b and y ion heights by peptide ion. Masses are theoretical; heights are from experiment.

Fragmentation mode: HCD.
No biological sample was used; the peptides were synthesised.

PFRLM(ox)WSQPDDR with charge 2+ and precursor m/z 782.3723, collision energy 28
175.119 40 y1
290.146 100 y2
401.230 5 b3
502.226 9 y4
630.284 3 y5
717.316 2 y6
733.846 2 y11++
903.396 2 y7
1062.519 9 b8
1163.515 3 y9
1274.599 48 b10
1389.626 16 b11

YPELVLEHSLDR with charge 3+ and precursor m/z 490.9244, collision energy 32
175.119 39 y1
261.123 16 b2
290.146 8 y2
314.164 34 y5++
378.685 9 y6++
390.166 6 b3
403.230 19 y3
435.227 44 y7++
484.762 41 y8++
490.262 100 y4
503.250 3 b4
541.304 62 y9++
602.318 5 b5
605.825 58 y10++
627.321 73 y5
654.351 52 y11++
756.363 58 y6
869.448 83 y7
968.516 34 y8
1081.600 19 y9
1210.643 6 y10

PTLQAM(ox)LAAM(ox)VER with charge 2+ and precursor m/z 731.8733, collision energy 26
175.119 28 y1
199.108 69 b2
304.162 19 y2
312.192 39 b3
403.230 20 y3
440.250 79 b4
476.733 3 y8++
511.287 44 b5
550.265 24 y4
576.281 16 y10++
621.302 67 y5
632.823 48 y11++
658.323 24 b6
683.347 12 y12++
692.340 92 y6
771.407 17 b7
805.424 60 y7
842.444 13 b8
913.481 9 b9
952.459 57 y8
1023.496 100 y9
1060.517 4 b10
1151.555 53 y10
1159.585 3 b11
1264.639 20 y11
1288.628 4 b12
1365.687 8 y12

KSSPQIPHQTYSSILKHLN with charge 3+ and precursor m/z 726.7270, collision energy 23
133.061 31 y1
216.134 12 b2
246.145 19 y2
303.166 12 b3
383.204 50 y3
438.240 12 b8++
502.270 56 b9++
511.299 19 y4
552.793 31 b10++
624.383 19 y5
634.325 31 b11++
641.362 50 b6
652.354 25 y11++
677.841 25 b12++
737.467 12 y6
769.410 100 y13++
777.899 19 b14++
824.499 12 y7
825.952 12 y14++
834.441 31 b15++
875.473 19 b8
898.489 12 b16++
911.531 25 y8
938.507 50 y16++
967.018 6 b17++
982.023 38 y17++
1025.539 81 y18++
1074.594 19 y9
1175.642 19 y10